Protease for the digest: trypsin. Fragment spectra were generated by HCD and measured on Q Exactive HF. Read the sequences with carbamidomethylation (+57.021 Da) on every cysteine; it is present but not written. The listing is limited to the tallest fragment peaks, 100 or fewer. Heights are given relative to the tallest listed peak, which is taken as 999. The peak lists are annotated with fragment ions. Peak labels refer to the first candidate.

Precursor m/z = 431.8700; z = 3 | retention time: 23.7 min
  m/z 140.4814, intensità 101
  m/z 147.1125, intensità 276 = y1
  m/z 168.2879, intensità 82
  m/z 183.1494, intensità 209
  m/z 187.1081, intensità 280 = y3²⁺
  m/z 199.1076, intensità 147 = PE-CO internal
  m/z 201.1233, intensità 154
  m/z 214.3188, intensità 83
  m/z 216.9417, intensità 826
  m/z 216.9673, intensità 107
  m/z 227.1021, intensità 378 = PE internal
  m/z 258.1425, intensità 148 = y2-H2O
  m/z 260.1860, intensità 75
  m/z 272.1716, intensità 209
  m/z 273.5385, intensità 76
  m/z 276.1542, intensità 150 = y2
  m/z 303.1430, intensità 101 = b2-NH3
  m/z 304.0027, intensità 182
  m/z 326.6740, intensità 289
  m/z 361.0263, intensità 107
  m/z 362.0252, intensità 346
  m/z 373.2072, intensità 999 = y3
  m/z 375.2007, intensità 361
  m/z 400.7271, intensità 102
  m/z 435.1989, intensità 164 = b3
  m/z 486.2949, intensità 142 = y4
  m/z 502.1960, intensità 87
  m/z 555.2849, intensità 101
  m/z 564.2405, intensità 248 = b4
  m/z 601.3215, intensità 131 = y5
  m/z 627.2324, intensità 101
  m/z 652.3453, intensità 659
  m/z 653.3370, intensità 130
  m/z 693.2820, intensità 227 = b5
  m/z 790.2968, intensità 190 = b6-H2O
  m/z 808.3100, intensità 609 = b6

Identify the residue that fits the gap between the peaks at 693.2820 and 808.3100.
The spacing comes out at 115.0280. That corresponds to aspartate (D), residue mass 115.0269.

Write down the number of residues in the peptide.
10 residues.

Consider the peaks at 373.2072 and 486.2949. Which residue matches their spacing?
Observed 113.0877, residue mass 113.0841, matched to leucine or isoleucine (L/I).

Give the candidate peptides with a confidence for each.
YRDEEDLPEK
Conf.: 99%

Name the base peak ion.
m/z: 373.2072 | Ion: y3 | Description: the last 3 residues (PEK), charge 1+